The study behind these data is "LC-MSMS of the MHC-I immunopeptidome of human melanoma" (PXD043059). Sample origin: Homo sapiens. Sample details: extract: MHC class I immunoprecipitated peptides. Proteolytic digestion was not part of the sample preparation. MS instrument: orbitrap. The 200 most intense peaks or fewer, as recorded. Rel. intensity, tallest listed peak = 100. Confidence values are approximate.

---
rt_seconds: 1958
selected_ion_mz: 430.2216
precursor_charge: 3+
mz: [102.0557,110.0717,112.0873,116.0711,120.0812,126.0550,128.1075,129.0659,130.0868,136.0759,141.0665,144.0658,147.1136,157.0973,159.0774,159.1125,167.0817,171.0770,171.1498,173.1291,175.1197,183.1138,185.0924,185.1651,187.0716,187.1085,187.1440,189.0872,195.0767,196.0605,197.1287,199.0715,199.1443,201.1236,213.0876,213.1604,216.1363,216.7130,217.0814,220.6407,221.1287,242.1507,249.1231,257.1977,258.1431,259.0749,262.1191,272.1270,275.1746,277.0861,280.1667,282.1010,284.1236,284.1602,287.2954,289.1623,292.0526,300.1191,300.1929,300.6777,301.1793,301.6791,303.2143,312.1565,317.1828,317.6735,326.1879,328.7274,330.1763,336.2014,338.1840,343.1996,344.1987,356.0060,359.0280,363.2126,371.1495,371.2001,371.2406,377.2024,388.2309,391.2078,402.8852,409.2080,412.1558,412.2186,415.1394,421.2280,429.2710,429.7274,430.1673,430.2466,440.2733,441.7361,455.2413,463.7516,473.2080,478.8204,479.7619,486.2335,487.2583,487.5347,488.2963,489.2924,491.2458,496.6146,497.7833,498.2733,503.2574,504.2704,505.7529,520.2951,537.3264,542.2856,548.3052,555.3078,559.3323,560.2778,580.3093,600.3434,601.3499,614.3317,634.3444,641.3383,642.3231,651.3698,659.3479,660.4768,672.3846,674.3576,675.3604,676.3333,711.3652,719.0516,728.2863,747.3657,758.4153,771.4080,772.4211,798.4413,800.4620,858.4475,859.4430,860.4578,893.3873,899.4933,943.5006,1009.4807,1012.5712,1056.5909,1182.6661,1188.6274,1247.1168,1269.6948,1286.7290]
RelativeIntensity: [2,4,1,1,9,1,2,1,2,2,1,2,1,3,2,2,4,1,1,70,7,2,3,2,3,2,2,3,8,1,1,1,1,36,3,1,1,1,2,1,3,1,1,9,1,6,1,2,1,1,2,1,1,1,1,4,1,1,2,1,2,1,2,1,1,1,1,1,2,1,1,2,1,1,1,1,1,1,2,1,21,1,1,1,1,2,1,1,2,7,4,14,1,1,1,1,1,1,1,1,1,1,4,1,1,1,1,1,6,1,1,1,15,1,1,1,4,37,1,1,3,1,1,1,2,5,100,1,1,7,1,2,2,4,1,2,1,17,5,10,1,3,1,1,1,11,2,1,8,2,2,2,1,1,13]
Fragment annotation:
175.1197	y1
303.2143	y2
440.2733	y3
220.6407	y3(2+)
537.3264	y4
651.3698	y5
326.1879	y5(2+)
798.4413	y6
899.4933	y7
1012.5712	y8
580.3093	y9(2+)
277.0861	b2
520.2951	y4-17
634.3444	y5-17
317.6735	y5-17(2+)
391.2078	y6-17(2+)
441.7361	y7-17(2+)
497.7833	y8-18(2+)
498.2733	y8-17(2+)
548.3052	y9-64(2+)
213.0876	b2-64
259.0749	b2-18
473.2080	b4-18
102.0557	a1
110.0717	imm H
112.0873	imm R-17
120.0812	imm F
Possible sequences:
1) EM[Oxidation]LTFNPHKR: 99%
Modified residues: oxidation on M2
Precursor mass error: +2.8 ppm
Explained intensity: 16%
Backbone bonds with an ion: 9 of 9
Protein match: Cyclin-dependent kinase 4 (CDK4, P11802)
Location: 274-283
Order not shown by the fragments: none